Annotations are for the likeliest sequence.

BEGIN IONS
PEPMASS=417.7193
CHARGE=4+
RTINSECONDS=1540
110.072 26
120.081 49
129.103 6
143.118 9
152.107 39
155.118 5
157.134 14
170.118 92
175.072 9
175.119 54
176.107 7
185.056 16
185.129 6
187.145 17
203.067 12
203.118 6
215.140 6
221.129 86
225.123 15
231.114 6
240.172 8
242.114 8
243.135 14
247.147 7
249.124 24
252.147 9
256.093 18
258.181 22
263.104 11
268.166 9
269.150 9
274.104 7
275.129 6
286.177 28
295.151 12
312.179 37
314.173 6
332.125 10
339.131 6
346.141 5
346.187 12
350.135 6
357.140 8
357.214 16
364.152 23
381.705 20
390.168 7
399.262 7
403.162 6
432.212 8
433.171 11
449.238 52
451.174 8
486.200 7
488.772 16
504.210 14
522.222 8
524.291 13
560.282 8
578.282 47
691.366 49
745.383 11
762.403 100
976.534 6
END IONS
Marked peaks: 175.119 is y1 +R | 312.179 is y2 +H | 449.238 is y3 +H | 225.123 is y3++ | 578.282 is y4 +E | 691.366 is y5 +L | 346.187 is y5++ | 762.403 is y6 +A | 381.705 is y6++ | 976.534 is y7 +K(+86.04) | 488.772 is y7++ | 524.291 is y8++ +A | 249.124 is b2 +TF | 364.152 is b3 +D | 522.222 is b5 +SA | 295.151 is y2-NH3 | 432.212 is y3-NH3 | 745.383 is y6-NH3 | 231.114 is b2-H2O | 346.141 is b3-H2O | 433.171 is b4-H2O | 504.210 is b5-H2O | 221.129 is a2 | 157.134 is int. AL-CO | 175.072 is int. DS-CO | 185.056 is int. DS-H2O | 185.129 is int. AL | 203.067 is int. DS | 215.140 is int. LE-CO | 243.135 is int. LE | 256.093 is int. DSA-H2O | 258.181 is int. AK(+86.04)-CO | 263.104 is int. FD | 274.104 is int. DSA | 286.177 is int. AK(+86.04) | 314.173 is int. ALE | 332.125 is int. FDS-H2O | 350.135 is int. FDS | 357.214 is int. AK(+86.04)A | 399.262 is int. K(+86.04)AL | 110.072 is Imm-H | 120.081 is Imm-F
Peptide: TFDSAVAK(+86.04)ALEHHR
ID confidence: high, 90%
Modifications: hydroxyisobutyrylation on K8; Chemical formula: C73H114N22O23; Theoretical neutral mass: 1666.8427 Da; Mass error: +3.2 ppm; Matched intensity: 76%; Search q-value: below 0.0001; Protein: MICOS complex subunit Mic60 (Immt, Q8CAQ8); Residues: 443-456; Protein's organism: Mus musculus; Measured neutral mass: 1666.848 Da

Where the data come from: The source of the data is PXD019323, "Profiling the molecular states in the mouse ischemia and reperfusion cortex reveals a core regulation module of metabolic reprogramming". Species of origin: Mus musculus. Digestion of the proteins employed trypsin. Fragmentation was carried out by HCD, with Q Exactive Plus as the instrument.